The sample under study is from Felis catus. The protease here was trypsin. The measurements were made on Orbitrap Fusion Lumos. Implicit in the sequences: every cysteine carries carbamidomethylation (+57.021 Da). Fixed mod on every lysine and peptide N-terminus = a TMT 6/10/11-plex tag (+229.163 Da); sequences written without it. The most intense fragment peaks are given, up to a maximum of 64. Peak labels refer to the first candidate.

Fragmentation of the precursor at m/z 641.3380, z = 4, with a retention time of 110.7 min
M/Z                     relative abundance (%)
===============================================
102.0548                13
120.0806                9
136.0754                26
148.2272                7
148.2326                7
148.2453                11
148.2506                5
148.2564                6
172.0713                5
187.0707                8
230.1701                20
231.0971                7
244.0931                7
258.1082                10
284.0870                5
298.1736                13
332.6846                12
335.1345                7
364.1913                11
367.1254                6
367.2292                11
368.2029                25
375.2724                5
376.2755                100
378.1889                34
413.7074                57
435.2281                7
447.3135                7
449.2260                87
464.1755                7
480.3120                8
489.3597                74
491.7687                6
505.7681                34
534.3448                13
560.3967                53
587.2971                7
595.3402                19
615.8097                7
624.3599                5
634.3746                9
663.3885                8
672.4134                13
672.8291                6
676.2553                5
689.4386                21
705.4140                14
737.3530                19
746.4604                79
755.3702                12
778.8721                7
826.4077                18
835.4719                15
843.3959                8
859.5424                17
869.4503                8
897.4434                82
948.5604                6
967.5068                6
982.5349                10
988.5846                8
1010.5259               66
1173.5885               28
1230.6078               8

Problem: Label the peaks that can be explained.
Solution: {"y1": 376.2755, "y2": 489.3597, "y3": 560.3967, "y4": 689.4386, "y5": 746.4604, "y6": 859.5424, "y7": 988.5846, "b1": 367.2292, "b2": 480.3120, "b3": 595.3402, "b3^2+": 298.1736, "b4": 755.3702, "b4^2+": 378.1889, "b5": 826.4077, "b5^2+": 413.7074, "b6": 897.4434, "b6^2+": 449.2260, "b7": 1010.5259, "b7^2+": 505.7681, "b8": 1173.5885, "b8^2+": 587.2971, "b9": 1230.6078, "b9^2+": 615.8097, "b10^2+": 672.8291, "b11^2+": 737.3530, "y4-NH3": 672.4134, "b12-H2O^2+": 778.8721, "b13-H2O^2+": 843.3959, "a6": 869.4503, "a7": 982.5349, "GN internal": 172.0713, "GE internal": 187.0707, "ET internal": 231.0971, "NE internal": 244.0931, "GEA internal": 258.1082, "YGN internal": 335.1345, "YGNE internal": 464.1755, "imm. E": 102.0548, "imm. Y": 136.0754, "cleaved tag": 230.1701}

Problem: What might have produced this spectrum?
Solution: HIDCAAIYGNETEIGEALK
Probability correct: 0.99
Alternative assignments: -

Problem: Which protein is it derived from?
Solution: Aldo-keto reductase family 1 member A1 (AKR1A1, A0ABI8A098), residues 49 to 67.

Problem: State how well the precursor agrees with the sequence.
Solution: The deviation from the calculated m/z of 641.3373 is +1.1 ppm.

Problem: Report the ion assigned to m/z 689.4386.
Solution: Ion: y4. m/z: 689.4386. Corresponds to the last 4 residues (EALK), charge 1+.

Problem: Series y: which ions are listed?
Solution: y1, y2, y3, y4, y5, y6 and y7.